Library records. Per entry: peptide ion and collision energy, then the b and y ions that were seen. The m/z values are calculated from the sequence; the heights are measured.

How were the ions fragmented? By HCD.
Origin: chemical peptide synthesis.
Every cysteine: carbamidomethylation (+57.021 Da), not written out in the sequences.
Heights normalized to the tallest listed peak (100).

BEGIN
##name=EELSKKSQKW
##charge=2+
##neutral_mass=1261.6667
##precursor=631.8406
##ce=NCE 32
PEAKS
205.097=12.3 y1
259.092=59.5 b2
333.192=24.0 y2
372.177=7.9 b3
402.740=4.2 y6^2
446.256=8.9 y7^2
459.209=4.5 b4
461.251=3.4 y3
502.798=36.1 y8^2
529.796=100.0 b9^2
548.283=14.0 y4
567.319=16.1 y9^2
676.378=24.7 y5
715.398=5.8 b6
802.430=6.6 b7
804.473=19.9 y6
891.505=45.9 y7
930.489=17.1 b8
1004.589=22.1 y8
1058.584=9.4 b9
END

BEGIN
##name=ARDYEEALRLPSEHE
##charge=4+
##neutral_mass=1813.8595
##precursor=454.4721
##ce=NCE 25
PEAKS
148.060=5.4 y1
228.146=4.4 b2
251.101=4.0 y4^2
285.119=12.6 y2
299.627=4.5 y5^2
318.143=9.2 b5^2
343.172=25.4 b3
351.189=3.1 y9^3
356.169=0.6 y6^2
382.664=4.4 b6^2
414.162=1.7 y3
418.183=1.1 b7^2
434.220=10.5 y7^2
490.762=50.7 y8^2
501.194=5.8 y4
506.236=68.8 b4
526.280=100.0 y9^2
552.775=2.6 b9^2
581.948=1.3 y14^3
590.801=94.2 y10^2
598.247=13.1 y5
609.317=2.1 b10^2
635.278=39.2 b5
655.323=7.6 y11^2
711.331=2.0 y6
764.321=11.2 b6
END

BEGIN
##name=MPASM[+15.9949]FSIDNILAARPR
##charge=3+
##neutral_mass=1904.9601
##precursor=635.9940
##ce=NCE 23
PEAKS
175.119=12.1 y1
229.101=16.7 b2
272.172=7.7 y2
300.138=32.9 b3
387.170=12.4 b4
455.783=21.5 y8^2
513.296=7.7 y9^2
534.205=7.7 b5
570.347=8.0 y5
613.354=45.9 y11^2
686.888=53.6 y12^2
760.406=34.3 y13^2
803.922=71.1 y14^2
817.905=5.5 b15^2
839.441=90.8 y15^2
887.967=100.0 y16^2
END